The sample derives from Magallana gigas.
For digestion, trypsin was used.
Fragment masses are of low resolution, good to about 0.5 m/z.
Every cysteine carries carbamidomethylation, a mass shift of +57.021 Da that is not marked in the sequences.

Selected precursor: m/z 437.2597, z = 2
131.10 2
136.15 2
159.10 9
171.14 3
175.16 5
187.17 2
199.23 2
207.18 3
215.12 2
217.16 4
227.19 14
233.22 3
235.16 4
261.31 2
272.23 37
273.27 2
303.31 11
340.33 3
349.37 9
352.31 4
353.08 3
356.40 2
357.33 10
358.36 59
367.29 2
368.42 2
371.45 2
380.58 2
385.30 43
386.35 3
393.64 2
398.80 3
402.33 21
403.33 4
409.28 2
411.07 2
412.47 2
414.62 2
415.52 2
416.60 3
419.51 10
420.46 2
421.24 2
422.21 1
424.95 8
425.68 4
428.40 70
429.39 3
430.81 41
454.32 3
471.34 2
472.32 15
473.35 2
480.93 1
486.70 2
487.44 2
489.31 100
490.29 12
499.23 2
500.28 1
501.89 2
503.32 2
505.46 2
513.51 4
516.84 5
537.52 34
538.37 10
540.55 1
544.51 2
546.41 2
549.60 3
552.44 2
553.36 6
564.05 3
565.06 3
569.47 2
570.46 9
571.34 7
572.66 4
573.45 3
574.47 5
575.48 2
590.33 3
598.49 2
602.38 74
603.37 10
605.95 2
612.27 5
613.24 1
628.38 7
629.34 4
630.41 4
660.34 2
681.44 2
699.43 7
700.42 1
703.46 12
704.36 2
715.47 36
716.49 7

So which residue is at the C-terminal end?
Residue: arginine (R).

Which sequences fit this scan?
SALLSVQR
Chance of being right: 0.99

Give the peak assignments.
- 131.10: a_2
- 159.10: b_2
- 175.16: y_1
- 272.23: b_3
- 303.31: y_2
- 349.37: y_6-H2O(2+)
- 357.33: a_4
- 358.36: y_6(2+)
- 385.30: b_4
- 386.35: b_4 M+1
- 402.33: y_3
- 403.33: y_3 M+1
- 428.40: precursor-H2O(2+)
- 454.32: b_5-H2O
- 472.32: b_5
- 473.35: b_5 M+1
- 489.31: y_4
- 490.29: y_4 M+1
- 553.36: b_6-H2O
- 602.38: y_5
- 603.37: y_5 M+1
- 699.43: b_7
- 700.42: b_7 M+1
- 715.47: y_6
- 716.49: y_6 M+1

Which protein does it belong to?
Isocitrate dehydrogenase [NAD] subunit gamma, mitochondrial (CGI_10003475, K1QMF1), residues 66 to 73 (other genes whose proteins hold it: 3).

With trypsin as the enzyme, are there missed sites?
Zero missed sites.

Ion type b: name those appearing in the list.
b2, b3, b4, b5 and b7.

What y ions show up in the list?
y1, y2, y3, y4, y5 and y6.